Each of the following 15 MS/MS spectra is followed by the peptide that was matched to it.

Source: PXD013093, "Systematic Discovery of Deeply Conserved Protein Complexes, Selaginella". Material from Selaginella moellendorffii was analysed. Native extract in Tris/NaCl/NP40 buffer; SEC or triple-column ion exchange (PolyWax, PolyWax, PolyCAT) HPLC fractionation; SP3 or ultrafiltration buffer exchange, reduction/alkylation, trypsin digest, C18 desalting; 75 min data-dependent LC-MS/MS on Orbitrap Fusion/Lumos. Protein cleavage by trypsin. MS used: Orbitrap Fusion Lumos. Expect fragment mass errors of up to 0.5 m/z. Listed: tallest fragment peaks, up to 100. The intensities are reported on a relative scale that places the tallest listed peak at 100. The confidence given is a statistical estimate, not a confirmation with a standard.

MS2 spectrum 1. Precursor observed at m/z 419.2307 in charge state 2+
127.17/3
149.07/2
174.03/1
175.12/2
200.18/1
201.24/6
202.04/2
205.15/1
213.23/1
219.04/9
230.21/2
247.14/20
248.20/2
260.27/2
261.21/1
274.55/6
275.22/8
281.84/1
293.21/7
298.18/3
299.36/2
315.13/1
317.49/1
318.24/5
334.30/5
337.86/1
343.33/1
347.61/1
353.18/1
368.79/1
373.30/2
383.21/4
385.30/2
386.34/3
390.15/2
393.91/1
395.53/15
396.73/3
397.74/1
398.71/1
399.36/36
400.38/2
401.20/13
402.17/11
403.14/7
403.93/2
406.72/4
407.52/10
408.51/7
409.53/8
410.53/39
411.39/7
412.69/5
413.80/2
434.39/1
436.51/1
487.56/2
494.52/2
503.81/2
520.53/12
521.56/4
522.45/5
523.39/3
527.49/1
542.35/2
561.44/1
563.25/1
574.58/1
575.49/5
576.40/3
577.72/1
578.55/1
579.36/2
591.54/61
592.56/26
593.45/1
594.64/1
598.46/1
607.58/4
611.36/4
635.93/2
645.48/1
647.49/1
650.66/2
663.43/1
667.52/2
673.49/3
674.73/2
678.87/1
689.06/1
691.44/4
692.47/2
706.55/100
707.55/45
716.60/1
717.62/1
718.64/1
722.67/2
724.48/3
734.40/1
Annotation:
* 247.14 = b2
* 318.24 = b3
* 407.52 = y3
* 410.53 = precursor-H2O++
* 520.53 = y4
* 521.56 = y4 isotope
* 591.54 = y5
* 592.56 = y5 isotope
* 673.49 = b6-H2O
* 691.44 = b6
* 706.55 = y6
* 707.55 = y6 isotope
Interpretation: MDALFIK
Assignment confidence: 99%

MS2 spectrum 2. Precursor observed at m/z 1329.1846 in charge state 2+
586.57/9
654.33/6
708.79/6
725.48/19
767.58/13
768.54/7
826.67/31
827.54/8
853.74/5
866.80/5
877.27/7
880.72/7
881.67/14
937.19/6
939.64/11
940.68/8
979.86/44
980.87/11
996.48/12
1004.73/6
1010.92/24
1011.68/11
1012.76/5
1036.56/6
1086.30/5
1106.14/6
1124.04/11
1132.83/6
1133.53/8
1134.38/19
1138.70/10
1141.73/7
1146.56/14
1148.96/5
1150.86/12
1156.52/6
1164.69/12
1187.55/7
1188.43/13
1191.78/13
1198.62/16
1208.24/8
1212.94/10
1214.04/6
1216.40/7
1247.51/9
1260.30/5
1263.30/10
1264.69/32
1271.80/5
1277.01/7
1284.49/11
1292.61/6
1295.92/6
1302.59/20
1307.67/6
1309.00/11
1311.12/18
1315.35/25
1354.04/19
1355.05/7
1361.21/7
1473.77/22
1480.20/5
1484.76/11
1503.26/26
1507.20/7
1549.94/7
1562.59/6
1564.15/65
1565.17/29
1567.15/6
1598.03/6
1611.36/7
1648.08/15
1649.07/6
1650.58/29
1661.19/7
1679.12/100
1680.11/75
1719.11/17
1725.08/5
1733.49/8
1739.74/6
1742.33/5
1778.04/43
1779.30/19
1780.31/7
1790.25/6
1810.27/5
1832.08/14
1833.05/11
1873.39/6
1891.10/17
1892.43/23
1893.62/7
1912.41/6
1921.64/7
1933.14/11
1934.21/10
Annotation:
* 725.48 = y6
* 767.58 = b6
* 768.54 = b6 isotope
* 826.67 = y7
* 827.54 = y7 isotope
* 880.72 = b7
* 939.64 = y8
* 940.68 = y8 isotope
* 979.86 = b8
* 980.87 = b8 isotope
* 1010.92 = y9
* 1191.78 = b10
* 1277.01 = a11
* 1354.04 = y12
* 1355.05 = y12 isotope
* 1564.15 = y14
* 1565.17 = y14 isotope
* 1648.08 = b14
* 1649.07 = b14 isotope
* 1661.19 = y15-H2O
* 1679.12 = y15
* 1680.11 = y15 isotope
* 1719.11 = b15
* 1778.04 = y16
* 1832.08 = b16
* 1833.05 = b16 isotope
* 1891.10 = y17
* 1933.14 = b17
* 1934.21 = b17 isotope
Interpretation: DYEVLFLVDPIDEVALTSLQSYK
Assignment confidence: 99%

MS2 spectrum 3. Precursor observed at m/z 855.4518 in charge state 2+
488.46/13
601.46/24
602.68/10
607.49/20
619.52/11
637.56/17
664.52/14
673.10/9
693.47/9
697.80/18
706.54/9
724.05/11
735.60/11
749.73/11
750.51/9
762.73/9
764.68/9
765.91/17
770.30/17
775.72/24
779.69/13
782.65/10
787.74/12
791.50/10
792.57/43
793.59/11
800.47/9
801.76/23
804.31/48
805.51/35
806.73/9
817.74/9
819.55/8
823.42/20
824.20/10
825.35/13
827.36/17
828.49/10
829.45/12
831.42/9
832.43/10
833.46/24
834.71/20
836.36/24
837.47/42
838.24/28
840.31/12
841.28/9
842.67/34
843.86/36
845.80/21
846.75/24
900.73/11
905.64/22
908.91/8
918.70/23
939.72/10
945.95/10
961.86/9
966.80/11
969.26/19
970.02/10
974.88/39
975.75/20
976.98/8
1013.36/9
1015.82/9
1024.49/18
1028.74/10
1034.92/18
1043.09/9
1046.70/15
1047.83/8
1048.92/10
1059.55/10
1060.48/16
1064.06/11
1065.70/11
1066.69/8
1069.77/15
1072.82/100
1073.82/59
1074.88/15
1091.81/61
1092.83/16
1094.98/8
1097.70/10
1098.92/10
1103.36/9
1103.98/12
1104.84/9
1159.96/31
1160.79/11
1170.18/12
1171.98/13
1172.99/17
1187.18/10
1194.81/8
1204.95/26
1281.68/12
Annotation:
* 488.46 = b5-H2O
* 601.46 = b6-H2O
* 619.52 = b6
* 664.52 = y6
* 735.60 = y7
* 792.57 = y8
* 793.59 = y8 isotope
* 846.75 = precursor-H2O++
* 900.73 = b9-H2O
* 905.64 = y9
* 918.70 = b9
* 1028.74 = b11-H2O
* 1046.70 = b11
* 1047.83 = b11 isotope
* 1091.81 = y11
* 1092.83 = y11 isotope
* 1204.95 = y12
Interpretation: TYGALLGEIGASSMLAR
Assignment confidence: 90%

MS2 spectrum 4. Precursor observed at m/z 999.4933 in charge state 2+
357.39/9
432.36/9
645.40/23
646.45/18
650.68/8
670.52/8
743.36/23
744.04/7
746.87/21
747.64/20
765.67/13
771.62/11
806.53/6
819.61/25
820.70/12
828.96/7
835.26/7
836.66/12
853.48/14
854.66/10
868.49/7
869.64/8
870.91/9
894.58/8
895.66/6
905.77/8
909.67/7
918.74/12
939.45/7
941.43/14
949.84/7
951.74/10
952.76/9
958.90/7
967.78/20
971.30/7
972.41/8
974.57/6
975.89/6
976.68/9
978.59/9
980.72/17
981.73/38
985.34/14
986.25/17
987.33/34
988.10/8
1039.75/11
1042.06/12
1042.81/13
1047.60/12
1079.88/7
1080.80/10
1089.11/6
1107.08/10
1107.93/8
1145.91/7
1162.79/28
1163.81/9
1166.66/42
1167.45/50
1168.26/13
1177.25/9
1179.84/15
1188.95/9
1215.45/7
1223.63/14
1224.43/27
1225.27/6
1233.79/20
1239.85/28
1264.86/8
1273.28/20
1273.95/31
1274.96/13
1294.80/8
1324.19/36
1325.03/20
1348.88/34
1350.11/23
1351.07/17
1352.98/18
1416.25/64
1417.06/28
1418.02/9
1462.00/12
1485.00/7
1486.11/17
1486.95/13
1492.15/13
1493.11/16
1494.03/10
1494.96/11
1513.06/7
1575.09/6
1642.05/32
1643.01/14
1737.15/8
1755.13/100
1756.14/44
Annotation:
* 357.39 = y3
* 650.68 = b5
* 765.67 = b6
* 819.61 = y7
* 820.70 = y7 isotope
* 836.66 = b7
* 869.64 = y15++
* 918.74 = y8
* 951.74 = b8
* 1047.60 = y9
* 1080.80 = b9
* 1162.79 = y10
* 1163.81 = y10 isotope
* 1179.84 = b10
* 1233.79 = y11
* 1294.80 = b11
* 1348.88 = y12
* 1462.00 = y13
* 1485.00 = a13
* 1494.96 = b13-H2O
* 1513.06 = b13
* 1575.09 = y14
* 1642.05 = b14
* 1643.01 = b14 isotope
* 1755.13 = b15
* 1756.14 = b15 isotope
Interpretation: FLYLLDADEVDM[Oxidation]AEIPK
Assignment confidence: 99%

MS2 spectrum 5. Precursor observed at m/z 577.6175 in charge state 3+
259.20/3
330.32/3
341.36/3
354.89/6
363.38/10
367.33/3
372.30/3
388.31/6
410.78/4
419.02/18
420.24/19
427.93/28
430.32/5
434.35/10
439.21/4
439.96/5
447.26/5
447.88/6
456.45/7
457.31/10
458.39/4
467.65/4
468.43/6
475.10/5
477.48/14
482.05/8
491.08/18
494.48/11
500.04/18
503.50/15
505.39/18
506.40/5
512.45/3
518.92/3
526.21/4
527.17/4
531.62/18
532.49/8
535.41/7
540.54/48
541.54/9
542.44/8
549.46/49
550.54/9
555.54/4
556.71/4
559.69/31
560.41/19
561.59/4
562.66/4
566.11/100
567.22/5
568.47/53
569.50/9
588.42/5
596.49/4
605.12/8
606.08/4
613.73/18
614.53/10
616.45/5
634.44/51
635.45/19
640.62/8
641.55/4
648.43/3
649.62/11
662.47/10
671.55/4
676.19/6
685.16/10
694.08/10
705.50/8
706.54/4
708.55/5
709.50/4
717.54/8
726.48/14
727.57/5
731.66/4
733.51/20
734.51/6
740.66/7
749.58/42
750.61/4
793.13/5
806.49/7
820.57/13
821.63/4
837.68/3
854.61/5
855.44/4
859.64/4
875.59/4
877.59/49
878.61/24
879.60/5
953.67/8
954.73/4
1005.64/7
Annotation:
* 259.20 = b2-NH3
* 363.38 = y3
* 410.78 = y8++
* 427.93 = b7++
* 434.35 = y4
* 491.08 = b9-H2O++
* 494.48 = y10-H2O++ or b4-H2O
* 500.04 = b9++
* 503.50 = y10++
* 505.39 = y5
* 506.40 = y5 isotope
* 512.45 = b4
* 540.54 = b10-H2O++
* 549.46 = b10++
* 559.69 = y11++
* 605.12 = b11-H2O++
* 616.45 = y6-H2O
* 634.44 = y6
* 635.45 = y6 isotope
* 640.62 = b12-H2O++
* 649.62 = b12++
* 685.16 = b13++
* 726.48 = b6
* 727.57 = b6 isotope
* 733.51 = y7
* 734.51 = y7 isotope
* 749.58 = b14++
* 820.57 = y8
* 821.63 = y8 isotope
* 854.61 = b7
* 855.44 = b7 isotope
* 877.59 = y9
* 878.61 = y9 isotope
* 1005.64 = y10
Interpretation: QM[Oxidation]HVTLQGSVEAAESK
Assignment confidence: 99%

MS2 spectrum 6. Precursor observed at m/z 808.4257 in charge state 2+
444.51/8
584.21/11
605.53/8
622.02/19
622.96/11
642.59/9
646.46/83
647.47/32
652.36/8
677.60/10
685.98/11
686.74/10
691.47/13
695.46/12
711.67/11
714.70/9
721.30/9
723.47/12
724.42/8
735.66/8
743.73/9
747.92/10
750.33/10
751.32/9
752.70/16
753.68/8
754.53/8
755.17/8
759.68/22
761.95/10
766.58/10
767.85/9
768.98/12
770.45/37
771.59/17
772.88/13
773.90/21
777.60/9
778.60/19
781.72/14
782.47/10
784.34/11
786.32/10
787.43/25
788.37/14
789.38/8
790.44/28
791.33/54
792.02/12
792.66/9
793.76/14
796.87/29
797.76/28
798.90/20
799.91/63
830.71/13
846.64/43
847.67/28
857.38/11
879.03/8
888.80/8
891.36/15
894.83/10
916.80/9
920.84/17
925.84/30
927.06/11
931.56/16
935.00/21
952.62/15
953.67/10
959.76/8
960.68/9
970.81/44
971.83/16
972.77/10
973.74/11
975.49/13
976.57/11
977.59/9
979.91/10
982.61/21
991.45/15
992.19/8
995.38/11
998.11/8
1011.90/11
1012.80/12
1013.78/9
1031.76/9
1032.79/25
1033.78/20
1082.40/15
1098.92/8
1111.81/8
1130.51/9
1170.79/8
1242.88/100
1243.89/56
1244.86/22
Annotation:
* 646.46 = y6
* 647.47 = y6 isotope
* 759.68 = y7
* 770.45 = b7
* 771.59 = b7 isotope
* 799.91 = precursor-H2O++
* 846.64 = y8
* 847.67 = y8 isotope
* 952.62 = b9-H2O
* 970.81 = b9
* 971.83 = b9 isotope
* 1032.79 = y9
* 1033.78 = y9 isotope
* 1242.88 = y11
* 1243.89 = y11 isotope
Interpretation: SSAQPLWSIPLSSSR
Assignment confidence: 99%

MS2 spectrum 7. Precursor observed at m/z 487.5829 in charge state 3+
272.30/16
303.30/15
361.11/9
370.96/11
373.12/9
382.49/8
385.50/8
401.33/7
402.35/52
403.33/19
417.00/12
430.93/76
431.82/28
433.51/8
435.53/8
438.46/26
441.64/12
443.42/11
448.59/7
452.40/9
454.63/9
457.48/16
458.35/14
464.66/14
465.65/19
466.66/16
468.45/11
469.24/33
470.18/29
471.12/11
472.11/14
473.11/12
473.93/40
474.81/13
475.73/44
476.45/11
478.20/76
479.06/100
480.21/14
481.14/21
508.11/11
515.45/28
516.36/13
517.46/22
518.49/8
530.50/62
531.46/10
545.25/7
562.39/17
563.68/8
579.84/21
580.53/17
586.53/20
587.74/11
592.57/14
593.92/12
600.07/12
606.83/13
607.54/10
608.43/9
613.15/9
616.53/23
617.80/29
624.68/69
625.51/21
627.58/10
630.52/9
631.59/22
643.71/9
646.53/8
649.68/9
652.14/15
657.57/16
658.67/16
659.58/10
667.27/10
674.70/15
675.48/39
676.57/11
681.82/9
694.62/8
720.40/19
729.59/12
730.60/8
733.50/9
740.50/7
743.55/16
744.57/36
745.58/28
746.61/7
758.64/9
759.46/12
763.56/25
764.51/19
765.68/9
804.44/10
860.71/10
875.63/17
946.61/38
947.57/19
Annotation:
* 303.30 = y2 or b4
* 385.50 = y3-NH3
* 402.35 = y3
* 403.33 = y3 isotope
* 438.46 = b10++
* 473.93 = b11++
* 515.45 = y4 or y10++
* 530.50 = b12++
* 579.84 = b13++ or y11++
* 586.53 = y5
* 652.14 = y13++
* 657.57 = y6
* 733.50 = b8
* 804.44 = b9
* 946.61 = b11
* 947.57 = b11 isotope
Interpretation: ASGSEVSDAAALVQR
Assignment confidence: 99%

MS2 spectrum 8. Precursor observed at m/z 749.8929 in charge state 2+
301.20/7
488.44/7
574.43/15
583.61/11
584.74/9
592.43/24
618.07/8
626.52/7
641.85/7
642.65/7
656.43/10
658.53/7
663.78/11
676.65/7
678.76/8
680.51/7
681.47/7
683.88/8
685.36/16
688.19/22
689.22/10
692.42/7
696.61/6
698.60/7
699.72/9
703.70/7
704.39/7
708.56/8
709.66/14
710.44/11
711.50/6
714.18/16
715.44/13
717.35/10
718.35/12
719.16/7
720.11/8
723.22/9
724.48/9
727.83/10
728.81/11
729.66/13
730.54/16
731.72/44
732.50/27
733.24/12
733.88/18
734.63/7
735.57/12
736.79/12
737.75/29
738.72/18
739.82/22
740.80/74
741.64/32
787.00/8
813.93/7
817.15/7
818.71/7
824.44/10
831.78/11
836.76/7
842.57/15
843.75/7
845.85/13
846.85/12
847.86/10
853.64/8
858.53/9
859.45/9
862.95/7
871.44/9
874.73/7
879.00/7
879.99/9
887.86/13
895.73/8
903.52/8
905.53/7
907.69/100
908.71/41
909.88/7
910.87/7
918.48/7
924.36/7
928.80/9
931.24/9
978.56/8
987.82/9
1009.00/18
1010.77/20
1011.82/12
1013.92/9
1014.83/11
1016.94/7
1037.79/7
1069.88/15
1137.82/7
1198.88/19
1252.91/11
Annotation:
* 574.43 = b5-H2O
* 592.43 = b5
* 676.65 = y13++
* 740.80 = precursor-H2O++
* 907.69 = y9
* 908.71 = y9 isotope
* 1009.00 = y10
* 1069.88 = b10
* 1137.82 = y11
* 1198.88 = b11
* 1252.91 = y12
Interpretation: FVDETPGPIIEPGK
Assignment confidence: 99%

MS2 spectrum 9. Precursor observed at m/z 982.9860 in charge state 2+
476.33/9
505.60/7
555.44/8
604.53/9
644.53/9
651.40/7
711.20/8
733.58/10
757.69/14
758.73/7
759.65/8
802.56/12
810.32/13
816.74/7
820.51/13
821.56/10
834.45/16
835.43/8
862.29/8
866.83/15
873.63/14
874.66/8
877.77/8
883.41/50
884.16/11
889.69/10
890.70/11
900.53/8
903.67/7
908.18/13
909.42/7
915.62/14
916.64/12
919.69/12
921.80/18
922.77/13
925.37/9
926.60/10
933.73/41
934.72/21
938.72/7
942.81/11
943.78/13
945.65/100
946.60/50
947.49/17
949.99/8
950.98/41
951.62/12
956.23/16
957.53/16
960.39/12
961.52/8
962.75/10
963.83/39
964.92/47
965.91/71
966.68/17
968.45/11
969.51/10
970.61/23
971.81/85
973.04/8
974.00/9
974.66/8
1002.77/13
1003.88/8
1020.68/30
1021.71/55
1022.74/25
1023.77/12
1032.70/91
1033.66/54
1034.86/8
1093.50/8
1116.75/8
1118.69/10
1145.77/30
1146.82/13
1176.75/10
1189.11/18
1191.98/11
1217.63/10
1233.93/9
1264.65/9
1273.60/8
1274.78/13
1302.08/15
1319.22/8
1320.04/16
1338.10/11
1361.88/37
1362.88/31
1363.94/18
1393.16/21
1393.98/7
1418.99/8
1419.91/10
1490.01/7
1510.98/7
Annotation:
* 476.33 = y4
* 505.60 = b4
* 604.53 = b5
* 733.58 = y6
* 802.56 = b7-H2O
* 820.51 = b7
* 915.62 = b8-H2O
* 933.73 = b8
* 934.72 = b8 isotope
* 945.65 = y8
* 946.60 = y8 isotope
* 1002.77 = b9-H2O
* 1003.88 = b9-H2O isotope
* 1020.68 = b9
* 1032.70 = y9
* 1033.66 = y9 isotope
* 1145.77 = y10
* 1146.82 = y10 isotope
* 1274.78 = y11
* 1361.88 = y12
* 1362.88 = y12 isotope
* 1418.99 = b12
* 1490.01 = b13
Interpretation: YVELVSELSPDWASNQK
Assignment confidence: 99%

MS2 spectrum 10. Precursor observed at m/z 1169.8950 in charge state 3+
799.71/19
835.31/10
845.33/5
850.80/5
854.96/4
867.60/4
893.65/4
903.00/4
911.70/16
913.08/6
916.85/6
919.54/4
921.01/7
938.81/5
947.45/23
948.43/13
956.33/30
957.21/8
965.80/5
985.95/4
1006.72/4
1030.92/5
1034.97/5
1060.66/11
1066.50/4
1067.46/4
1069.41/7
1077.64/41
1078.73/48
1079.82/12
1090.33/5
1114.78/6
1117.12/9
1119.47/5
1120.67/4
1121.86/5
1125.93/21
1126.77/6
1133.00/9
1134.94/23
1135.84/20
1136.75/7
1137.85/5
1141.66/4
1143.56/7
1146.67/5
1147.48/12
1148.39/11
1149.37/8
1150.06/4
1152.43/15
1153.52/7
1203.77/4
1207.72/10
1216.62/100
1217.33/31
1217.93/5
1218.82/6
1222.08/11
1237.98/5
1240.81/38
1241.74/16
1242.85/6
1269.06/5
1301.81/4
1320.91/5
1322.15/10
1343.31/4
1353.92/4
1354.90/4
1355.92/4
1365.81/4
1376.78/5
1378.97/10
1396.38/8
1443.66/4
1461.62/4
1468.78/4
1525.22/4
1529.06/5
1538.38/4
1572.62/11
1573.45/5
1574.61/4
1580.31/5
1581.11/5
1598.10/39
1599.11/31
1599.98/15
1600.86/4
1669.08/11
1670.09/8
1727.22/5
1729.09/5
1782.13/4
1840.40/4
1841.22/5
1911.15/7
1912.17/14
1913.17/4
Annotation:
* 799.71 = y12++
* 835.31 = y13++
* 867.60 = b8-H2O
* 911.70 = b18-H2O++
* 956.33 = b19++
* 1060.66 = y8-NH3
* 1077.64 = y8
* 1121.86 = b10
* 1125.93 = b22-H2O++ or y30-H2O+++
* 1134.94 = b22++
* 1240.81 = y9
* 1241.74 = y9 isotope
* 1322.15 = b25++
* 1353.92 = y10
* 1354.90 = y10 isotope
* 1378.97 = b13 or b26++
* 1598.10 = y12
* 1599.11 = y12 isotope
* 1669.08 = y13
* 1670.09 = y13 isotope
* 1782.13 = y14
* 1911.15 = b19
* 1912.17 = y15-NH3
* 1913.17 = y15-NH3 isotope
Interpretation: DTGWNTPIHVDAASGGFIAPFLYPDLEWDFR
Assignment confidence: 90%

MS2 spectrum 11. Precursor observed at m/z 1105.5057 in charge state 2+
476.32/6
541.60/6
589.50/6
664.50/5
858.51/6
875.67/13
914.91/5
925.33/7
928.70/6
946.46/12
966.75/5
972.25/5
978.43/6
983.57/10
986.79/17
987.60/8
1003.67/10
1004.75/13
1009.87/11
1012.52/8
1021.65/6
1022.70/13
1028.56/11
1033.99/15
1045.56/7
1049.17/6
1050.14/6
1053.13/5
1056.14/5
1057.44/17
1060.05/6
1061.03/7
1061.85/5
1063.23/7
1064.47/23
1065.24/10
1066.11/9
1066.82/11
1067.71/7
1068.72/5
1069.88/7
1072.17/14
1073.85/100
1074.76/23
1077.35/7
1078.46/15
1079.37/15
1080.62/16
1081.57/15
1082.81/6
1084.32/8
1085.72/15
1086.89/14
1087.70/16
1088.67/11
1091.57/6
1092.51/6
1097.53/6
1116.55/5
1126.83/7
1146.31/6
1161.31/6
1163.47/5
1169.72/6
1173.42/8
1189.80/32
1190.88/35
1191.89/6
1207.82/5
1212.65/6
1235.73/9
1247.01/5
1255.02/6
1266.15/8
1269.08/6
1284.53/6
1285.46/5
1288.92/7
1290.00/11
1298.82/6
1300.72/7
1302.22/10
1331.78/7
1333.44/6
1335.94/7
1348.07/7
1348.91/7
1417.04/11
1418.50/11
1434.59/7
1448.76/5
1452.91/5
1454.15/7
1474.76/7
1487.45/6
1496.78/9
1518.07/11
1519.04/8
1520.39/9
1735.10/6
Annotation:
* 476.32 = y5
* 589.50 = y6
* 875.67 = y9
* 983.57 = y19++
* 1003.67 = y10 or b9-H2O
* 1004.75 = b9-NH3
* 1021.65 = b9
* 1078.46 = b10
* 1189.80 = y12
* 1207.82 = b11
* 1288.92 = y13
* 1335.94 = b12
* 1417.04 = y14
* 1518.07 = y15
* 1519.04 = y15 isotope
* 1735.10 = b16
Interpretation: M[Oxidation]PEGFDTQVGEQGTQLSGGQK
Assignment confidence: 99%

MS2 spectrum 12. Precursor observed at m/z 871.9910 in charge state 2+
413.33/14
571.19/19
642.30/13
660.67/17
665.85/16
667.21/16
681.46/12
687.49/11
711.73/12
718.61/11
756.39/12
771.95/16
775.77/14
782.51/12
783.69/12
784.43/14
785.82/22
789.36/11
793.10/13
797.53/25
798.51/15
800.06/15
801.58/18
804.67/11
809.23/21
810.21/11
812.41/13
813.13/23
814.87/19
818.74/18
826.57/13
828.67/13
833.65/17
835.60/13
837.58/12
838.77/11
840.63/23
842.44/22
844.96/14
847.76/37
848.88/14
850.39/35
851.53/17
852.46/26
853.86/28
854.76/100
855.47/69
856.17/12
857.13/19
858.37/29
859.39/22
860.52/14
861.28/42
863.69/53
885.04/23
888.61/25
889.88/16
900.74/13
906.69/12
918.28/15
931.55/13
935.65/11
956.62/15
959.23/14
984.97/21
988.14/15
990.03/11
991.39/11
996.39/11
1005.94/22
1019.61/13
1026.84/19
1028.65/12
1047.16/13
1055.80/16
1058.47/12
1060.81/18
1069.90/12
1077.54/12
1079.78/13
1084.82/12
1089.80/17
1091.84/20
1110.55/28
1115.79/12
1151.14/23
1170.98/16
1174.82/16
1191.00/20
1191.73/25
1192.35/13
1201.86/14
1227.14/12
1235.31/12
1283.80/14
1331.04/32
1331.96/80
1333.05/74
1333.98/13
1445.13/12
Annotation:
* 413.33 = b4
* 837.58 = b8-H2O
* 855.47 = b8
* 888.61 = y8
* 1331.04 = y12
Interpretation: SIVIPMTLEVSELVGR
Assignment confidence: 90%

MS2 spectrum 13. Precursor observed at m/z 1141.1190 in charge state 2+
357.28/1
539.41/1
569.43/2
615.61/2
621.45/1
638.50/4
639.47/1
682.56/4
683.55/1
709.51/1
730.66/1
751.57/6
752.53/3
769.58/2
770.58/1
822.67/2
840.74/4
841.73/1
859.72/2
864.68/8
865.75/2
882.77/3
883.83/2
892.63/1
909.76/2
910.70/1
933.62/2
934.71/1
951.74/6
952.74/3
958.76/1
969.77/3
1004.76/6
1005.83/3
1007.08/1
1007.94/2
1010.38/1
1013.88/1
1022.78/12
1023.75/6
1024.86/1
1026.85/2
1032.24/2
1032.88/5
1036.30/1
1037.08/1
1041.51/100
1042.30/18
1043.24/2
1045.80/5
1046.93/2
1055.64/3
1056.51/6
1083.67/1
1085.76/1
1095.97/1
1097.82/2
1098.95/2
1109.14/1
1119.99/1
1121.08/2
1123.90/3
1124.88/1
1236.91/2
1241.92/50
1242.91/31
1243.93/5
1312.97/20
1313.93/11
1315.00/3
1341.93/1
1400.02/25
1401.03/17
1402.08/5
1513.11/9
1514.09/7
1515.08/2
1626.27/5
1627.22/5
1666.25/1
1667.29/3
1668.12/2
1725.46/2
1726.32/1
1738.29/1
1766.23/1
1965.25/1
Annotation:
* 615.61 = y7
* 638.50 = b7-H2O
* 639.47 = b7-H2O isotope
* 730.66 = y8
* 751.57 = b8-H2O
* 752.53 = b8-H2O isotope
* 769.58 = b8
* 770.58 = b8 isotope
* 859.72 = y9
* 864.68 = b9-H2O
* 865.75 = b9-H2O isotope
* 882.77 = b9
* 883.83 = b9 isotope
* 951.74 = b10-H2O
* 958.76 = y10
* 969.77 = b10
* 1022.78 = b11-H2O
* 1041.51 = y22++
* 1045.80 = y11
* 1046.93 = y11 isotope
* 1097.82 = y23++
* 1236.91 = b13
* 1241.92 = y13
* 1242.91 = y13 isotope
* 1312.97 = y14
* 1313.93 = y14 isotope
* 1400.02 = y15
* 1401.03 = y15 isotope
* 1513.11 = y16
* 1514.09 = y16 isotope
* 1626.27 = y17
* 1627.22 = y17 isotope
* 1965.25 = b21
Interpretation: SIPGSDVLLSAPVSVEDVAGAAVK
Assignment confidence: 99%

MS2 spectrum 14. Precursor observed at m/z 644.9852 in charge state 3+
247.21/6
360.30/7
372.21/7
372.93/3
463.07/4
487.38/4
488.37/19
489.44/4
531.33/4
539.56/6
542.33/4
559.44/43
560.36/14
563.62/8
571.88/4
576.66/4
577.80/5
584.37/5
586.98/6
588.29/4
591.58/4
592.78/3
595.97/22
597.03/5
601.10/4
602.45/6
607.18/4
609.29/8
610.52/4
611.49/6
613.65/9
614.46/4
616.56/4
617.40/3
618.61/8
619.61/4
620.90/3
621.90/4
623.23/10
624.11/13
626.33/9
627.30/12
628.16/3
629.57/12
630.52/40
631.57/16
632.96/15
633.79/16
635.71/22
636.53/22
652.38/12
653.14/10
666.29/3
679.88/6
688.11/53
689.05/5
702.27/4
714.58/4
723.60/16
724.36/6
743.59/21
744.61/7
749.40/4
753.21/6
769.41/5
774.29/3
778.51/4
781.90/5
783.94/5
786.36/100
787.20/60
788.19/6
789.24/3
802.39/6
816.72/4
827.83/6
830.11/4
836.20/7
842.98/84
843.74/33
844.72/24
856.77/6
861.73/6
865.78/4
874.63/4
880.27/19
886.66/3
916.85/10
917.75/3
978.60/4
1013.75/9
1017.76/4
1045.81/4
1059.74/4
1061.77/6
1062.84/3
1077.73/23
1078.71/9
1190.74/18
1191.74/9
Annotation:
* 488.37 = y4
* 489.44 = y4 isotope
* 559.44 = y5
* 560.36 = y5 isotope
* 595.97 = b11++
* 602.45 = b6
* 630.52 = y6
* 631.57 = y6 isotope
* 652.38 = b12++
* 688.11 = b13++
* 723.60 = b14++
* 743.59 = y7
* 744.61 = y7 isotope
* 749.40 = b7
* 816.72 = y15++
* 880.27 = b17++
* 978.60 = b9
* 1077.73 = b10
* 1078.71 = b10 isotope
* 1190.74 = b11
* 1191.74 = b11 isotope
Interpretation: ADDATQFNDVILAANQAR
Assignment confidence: 98%

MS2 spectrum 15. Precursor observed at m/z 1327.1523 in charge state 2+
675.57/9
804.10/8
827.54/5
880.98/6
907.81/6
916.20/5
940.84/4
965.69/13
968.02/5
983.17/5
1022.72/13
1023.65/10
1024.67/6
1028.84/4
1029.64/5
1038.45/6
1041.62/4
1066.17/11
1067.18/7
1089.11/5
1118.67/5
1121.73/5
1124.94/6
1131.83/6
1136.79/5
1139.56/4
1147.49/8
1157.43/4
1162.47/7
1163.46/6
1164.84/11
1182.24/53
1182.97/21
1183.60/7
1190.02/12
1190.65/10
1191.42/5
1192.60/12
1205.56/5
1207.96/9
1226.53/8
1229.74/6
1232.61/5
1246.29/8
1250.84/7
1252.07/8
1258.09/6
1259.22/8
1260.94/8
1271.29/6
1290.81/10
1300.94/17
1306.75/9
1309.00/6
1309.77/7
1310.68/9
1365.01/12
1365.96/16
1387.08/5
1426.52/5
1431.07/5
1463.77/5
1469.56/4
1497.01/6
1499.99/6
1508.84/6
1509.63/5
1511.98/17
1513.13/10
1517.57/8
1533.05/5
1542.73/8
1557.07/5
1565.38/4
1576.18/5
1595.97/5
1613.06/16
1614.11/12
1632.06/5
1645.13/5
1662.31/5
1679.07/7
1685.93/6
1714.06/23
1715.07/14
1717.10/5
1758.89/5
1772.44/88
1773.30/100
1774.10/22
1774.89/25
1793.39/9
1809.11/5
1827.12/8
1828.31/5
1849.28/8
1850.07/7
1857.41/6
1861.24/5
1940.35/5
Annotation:
* 675.57 = y6
* 907.81 = y8
* 940.84 = b9
* 1022.72 = y9
* 1023.65 = y9 isotope
* 1121.73 = y10
* 1124.94 = b11-H2O
* 1250.84 = y11
* 1365.01 = y12
* 1511.98 = y13
* 1513.13 = y13 isotope
* 1533.05 = b14
* 1595.97 = y14-NH3
* 1613.06 = y14
* 1614.11 = y14 isotope
* 1632.06 = b15
* 1714.06 = y15
* 1715.07 = y15 isotope
* 1809.11 = y16-H2O
* 1827.12 = y16
* 1828.31 = y16 isotope
* 1940.35 = y17
Interpretation: DAQNTLALLTTFNEVDMTNAMALR
Assignment confidence: 90%